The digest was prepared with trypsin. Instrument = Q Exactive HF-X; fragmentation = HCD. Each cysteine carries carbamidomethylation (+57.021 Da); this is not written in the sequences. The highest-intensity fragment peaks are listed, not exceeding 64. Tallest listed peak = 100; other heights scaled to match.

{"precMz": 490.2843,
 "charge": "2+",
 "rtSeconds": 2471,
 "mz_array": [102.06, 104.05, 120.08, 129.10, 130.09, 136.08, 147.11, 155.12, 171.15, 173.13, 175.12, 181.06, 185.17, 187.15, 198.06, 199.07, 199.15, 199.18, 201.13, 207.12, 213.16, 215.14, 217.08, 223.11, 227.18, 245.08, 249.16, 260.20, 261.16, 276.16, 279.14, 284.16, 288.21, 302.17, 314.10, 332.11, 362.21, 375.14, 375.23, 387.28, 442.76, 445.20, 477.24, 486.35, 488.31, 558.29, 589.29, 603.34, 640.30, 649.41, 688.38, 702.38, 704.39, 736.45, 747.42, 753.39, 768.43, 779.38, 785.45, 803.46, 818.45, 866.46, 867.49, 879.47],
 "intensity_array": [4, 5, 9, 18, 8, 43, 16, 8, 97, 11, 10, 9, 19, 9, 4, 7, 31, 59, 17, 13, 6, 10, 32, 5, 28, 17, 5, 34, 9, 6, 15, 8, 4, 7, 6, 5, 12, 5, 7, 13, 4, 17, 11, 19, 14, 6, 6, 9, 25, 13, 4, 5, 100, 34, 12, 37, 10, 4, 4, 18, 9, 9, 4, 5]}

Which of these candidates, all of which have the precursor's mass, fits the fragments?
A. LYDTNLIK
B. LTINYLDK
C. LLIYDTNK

Option C, LLIYDTNK.

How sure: very high, 99%
Peak annotations:
- y(1), 147.11
- y(2), 261.16
- y(3), 362.21
- y(4), 477.24
- y(5), 640.30
- y(6), 753.39
- b(2), 227.18
- y(1)-H2O, 129.10
- y(1)-NH3, 130.09
- a(2), 199.18
- immonium Y, 136.08
Looks chimeric with: DESYVVIR, charge 2, m/z 490.76; its peaks: y(1) 175.12, b(2) 245.08, y(2) 288.21, b(3) 332.11, y(3) 387.28, y(4) 486.35, y(5) 649.41, y(6) 736.45